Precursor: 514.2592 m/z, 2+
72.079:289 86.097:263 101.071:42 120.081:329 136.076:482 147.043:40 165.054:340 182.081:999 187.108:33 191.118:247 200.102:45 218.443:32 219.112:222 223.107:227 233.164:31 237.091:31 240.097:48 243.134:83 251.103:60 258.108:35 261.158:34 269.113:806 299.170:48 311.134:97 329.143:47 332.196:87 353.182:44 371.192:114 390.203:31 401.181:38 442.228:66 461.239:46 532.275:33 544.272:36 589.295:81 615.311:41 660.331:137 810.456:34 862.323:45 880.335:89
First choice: AFLEQAVSY (prob. 99%)
Error: +1.6 ppm
Bond coverage: 7 of 8
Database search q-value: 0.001
From protein: Phosphatidate phosphatase LPIN1 (LPIN1, Q14693)
Position in protein: 482-490
Organism: Homo sapiens
Peaks accounted for:
72.079 289 imm V
86.097 263 imm L/I
101.071 42 imm Q
120.081 329 imm F
136.076 482 imm Y
147.043 40 ?
165.054 340 ?
182.081 999 y_1
187.108 33 internal VS
191.118 247 a_2
200.102 45 internal QA
218.443 32 ?
219.112 222 b_2
223.107 227 ?
233.164 31 internal FL-CO
237.091 31 ?
240.097 48 internal EQ-H2O
243.134 83 internal LE
251.103 60 y_2-H2O
258.108 35 internal EQ
261.158 34 internal FL
269.113 806 y_2
299.170 48 internal QAV
311.134 97 internal EQA-H2O
329.143 47 internal EQA
332.196 87 b_3
353.182 44 internal LEQ-H2O
371.192 114 internal LEQ
390.203 31 internal FLE
401.181 38 ?
442.228 66 internal LEQA
461.239 46 b_4
532.275 33 ?
544.272 36 ?
589.295 81 b_5
615.311 41 ?
660.331 137 b_6
810.456 34 ?
862.323 45 ?
880.335 89 ?

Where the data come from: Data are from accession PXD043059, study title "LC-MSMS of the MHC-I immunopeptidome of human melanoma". The sample material stems from Homo sapiens. Sample conditions: extract: MHC class I immunoprecipitated peptides. No protease was added before measurement. The instrument was orbitrap.